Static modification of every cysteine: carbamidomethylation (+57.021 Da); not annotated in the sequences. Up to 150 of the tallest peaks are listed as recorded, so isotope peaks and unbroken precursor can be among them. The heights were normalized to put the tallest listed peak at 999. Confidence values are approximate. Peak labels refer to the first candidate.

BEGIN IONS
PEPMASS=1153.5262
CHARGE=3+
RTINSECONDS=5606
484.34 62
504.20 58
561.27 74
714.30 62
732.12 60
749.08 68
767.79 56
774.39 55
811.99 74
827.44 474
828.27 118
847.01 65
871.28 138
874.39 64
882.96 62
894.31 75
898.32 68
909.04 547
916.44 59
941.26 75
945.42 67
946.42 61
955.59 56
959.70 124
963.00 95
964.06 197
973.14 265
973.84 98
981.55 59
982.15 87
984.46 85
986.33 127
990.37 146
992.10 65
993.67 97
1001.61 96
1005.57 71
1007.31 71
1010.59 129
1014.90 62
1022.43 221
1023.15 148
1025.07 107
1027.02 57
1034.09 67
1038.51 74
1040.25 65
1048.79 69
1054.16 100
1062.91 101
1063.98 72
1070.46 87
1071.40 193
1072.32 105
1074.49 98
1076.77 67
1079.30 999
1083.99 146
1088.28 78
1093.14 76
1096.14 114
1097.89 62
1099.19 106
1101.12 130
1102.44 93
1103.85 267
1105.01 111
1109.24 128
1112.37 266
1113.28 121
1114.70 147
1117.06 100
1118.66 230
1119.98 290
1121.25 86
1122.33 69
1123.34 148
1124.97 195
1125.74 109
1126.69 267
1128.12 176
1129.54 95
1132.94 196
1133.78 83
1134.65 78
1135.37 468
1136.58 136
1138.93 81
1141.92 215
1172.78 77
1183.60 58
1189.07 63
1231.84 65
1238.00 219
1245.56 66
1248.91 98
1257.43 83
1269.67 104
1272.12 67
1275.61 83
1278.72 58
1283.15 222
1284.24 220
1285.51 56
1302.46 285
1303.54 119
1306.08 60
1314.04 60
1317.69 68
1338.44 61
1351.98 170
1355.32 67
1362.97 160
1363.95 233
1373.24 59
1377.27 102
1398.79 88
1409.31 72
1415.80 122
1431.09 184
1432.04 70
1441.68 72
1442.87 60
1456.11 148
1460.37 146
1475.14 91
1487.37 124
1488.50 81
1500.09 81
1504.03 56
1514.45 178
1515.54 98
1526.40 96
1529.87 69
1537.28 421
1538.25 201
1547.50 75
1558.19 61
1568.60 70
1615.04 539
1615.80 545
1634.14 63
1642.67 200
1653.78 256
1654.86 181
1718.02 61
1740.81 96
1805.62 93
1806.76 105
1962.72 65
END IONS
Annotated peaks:
871.28	y7
984.46	y8
1269.67	y11
1398.79	y12
1653.78	y15
827.44	y15++
909.04	y16++
973.14	y17++
1079.30	y19++
986.33	b9
1302.46	b12
1514.45	b14
1642.67	b15
1805.62	b16
1238.00	b23++
1351.98	b25++
504.20	y4-H2O
1303.54	b12 13C
1515.54	b14 13C
1654.86	y15 13C
1806.76	b16 13C
Assignment: DFDYSSGDVCGVLVQYPGTEGEVLDYAEFVK
Match confidence: 90%
Modified residues: only the fixed ones | Monoisotopic mass: 3457.5548 Da | Precursor mass error: +0.6 ppm | Intensity explained: 24% | Neutral mass: 3457.557 Da | Order taken from the database: D1-V9, C10-V12, L13-V14, P17-T19, G21-V23, Y26-K31

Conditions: For digestion, trypsin was used. The data were collected using CID fragmentation. Fragment m/z values are accurate only to about 0.5.